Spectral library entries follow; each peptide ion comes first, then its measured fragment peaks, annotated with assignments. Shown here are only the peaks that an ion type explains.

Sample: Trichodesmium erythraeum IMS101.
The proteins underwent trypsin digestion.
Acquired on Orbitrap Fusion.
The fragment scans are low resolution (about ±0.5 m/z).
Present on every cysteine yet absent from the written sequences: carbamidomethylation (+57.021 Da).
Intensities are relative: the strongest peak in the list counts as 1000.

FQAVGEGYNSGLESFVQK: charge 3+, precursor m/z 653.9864
{737.31, 1000} <y6>,
{136.08, 948} <Y immonium>,
{276.10, 691} <b2>,
{347.14, 592} <b3>,
{608.30, 487} <y5>,
{738.36, 450} <y6 M+1>,
{258.11, 441} <b2-H2O or y2-NH3>,
{275.17, 393} <y2>,
{521.27, 329} <y4>,
{907.43, 285} <y8>,
{994.47, 257} <y9>,
{374.22, 254} <y3>,
{719.34, 251} <y6-H2O>,
{609.30, 243} <y5 M+1>,
{446.20, 221} <b4>,
{257.12, 215} <y2-H2O>,
{850.43, 203} <y7>,
{632.28, 179} <b6>,
{615.26, 154} <b6-NH3>,
{689.25, 152} <b7>,
{591.28, 144} <y5-NH3>,
{504.26, 140} <y4-NH3>,
{146.98, 138} <y1>,
{852.37, 134} <b8>
Match confidence: 99%

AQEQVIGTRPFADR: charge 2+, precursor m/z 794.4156
{175.09, 1000} <y1>,
{1413.64, 954} <b13>,
{902.37, 903} <y8-NH3>,
{1015.48, 782} <y9-NH3>,
{605.32, 664} <y5>,
{785.84, 626} <precursor-H2O++>,
{1414.62, 528} <b13 M+1>,
{903.43, 443} <y8-NH3 M+1>,
{200.15, 396} <b2>,
{630.33, 372} <y11++>,
{457.13, 331} <b4>,
{1114.57, 311} <y10-NH3>,
{556.24, 295} <b5>,
{983.48, 232} <b9>,
{1016.45, 227} <y9-NH3 M+1>,
{329.09, 221} <b3>,
{606.28, 215} <y5 M+1>,
{1115.47, 191} <y10-NH3 M+1>,
{1242.60, 167} <y11-NH3>,
{694.85, 156} <y12++>,
{566.41, 131} <y10++>,
{587.30, 127} <y5-H2O>,
{183.04, 117} <b2-NH3>,
{440.22, 113} <b4-NH3>,
{669.30, 108} <b6>,
{744.34, 99} <y6-NH3>,
{1243.65, 93} <y11-NH3 M+1>,
{458.21, 92} <b4 M+1>,
{557.15, 91} <b5 M+1>
Match confidence: 99%

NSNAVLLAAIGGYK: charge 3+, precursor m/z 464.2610
{424.21, 1000} <y4>,
{608.30, 732} <y6>,
{679.38, 727} <y7>,
{537.23, 540} <y5>,
{387.14, 397} <b4>,
{680.31, 292} <y7 M+1>,
{599.32, 268} <b6>,
{367.18, 225} <y3>,
{147.10, 220} <y1>,
{202.02, 212} <b2>,
{425.13, 203} <y4 M+1>,
{136.10, 200} <Y immonium>,
{370.11, 189} <b4-NH3>,
{468.18, 172} <b5-H2O>,
{299.11, 163} <b3-NH3>,
{486.25, 160} <b5>,
{349.19, 145} <y3-H2O>,
{369.13, 127} <b4-H2O>,
{792.40, 122} <y8>,
{174.03, 113} <a2>,
{316.08, 111} <b3>
Match confidence: 99%

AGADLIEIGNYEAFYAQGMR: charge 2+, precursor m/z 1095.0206
{1406.50, 1000} <y12>,
{428.21, 940} <b5>,
{315.13, 721} <b4>,
{400.16, 579} <a5>,
{1072.51, 528} <y9>,
{943.40, 527} <y8>,
{1648.64, 495} <y14>,
{1649.65, 481} <y14 M+1>,
{1073.50, 373} <y9 M+1>,
{725.30, 350} <y6>,
{944.41, 337} <y8 M+1>,
{872.35, 292} <y7>,
{562.28, 281} <y5>,
{1519.62, 274} <y13>,
{513.25, 260} <a6>,
{1235.46, 253} <y10>,
{175.12, 245} <y1>,
{410.13, 229} <b5-H2O>,
{783.38, 226} <b8>,
{363.17, 220} <y3>,
{429.18, 219} <b5 M+1>,
{670.34, 216} <b7>,
{491.29, 174} <y4>,
{873.39, 173} <y7 M+1>
Match confidence: 99%